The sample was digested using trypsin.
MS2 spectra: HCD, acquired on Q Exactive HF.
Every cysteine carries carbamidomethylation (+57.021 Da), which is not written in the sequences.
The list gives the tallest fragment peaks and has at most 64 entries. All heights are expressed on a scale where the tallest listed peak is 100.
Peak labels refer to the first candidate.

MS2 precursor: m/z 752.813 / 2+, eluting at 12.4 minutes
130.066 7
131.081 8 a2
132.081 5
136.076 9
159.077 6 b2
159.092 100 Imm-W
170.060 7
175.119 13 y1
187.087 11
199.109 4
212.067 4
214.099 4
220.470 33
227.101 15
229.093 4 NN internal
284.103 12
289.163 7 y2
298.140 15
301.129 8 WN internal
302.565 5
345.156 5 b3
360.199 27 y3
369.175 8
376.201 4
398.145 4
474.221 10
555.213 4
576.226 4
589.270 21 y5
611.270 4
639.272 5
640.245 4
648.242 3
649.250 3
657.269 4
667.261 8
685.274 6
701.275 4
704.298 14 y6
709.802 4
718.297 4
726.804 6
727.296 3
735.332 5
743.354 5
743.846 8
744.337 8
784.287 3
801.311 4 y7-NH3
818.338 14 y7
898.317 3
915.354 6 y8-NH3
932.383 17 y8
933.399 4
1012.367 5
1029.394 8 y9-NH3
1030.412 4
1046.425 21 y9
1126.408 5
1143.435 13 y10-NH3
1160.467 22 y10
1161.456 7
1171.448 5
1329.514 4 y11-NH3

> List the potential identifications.
SAWNNNNDNDANR
Match probability: 0.99

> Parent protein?
SCF E3 ubiquitin ligase complex F-box protein GRR1 (GRR1, P24814), residues 1042 to 1054.

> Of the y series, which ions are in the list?
y1, y2, y3, y5, y6, y7, y8, y9 and y10.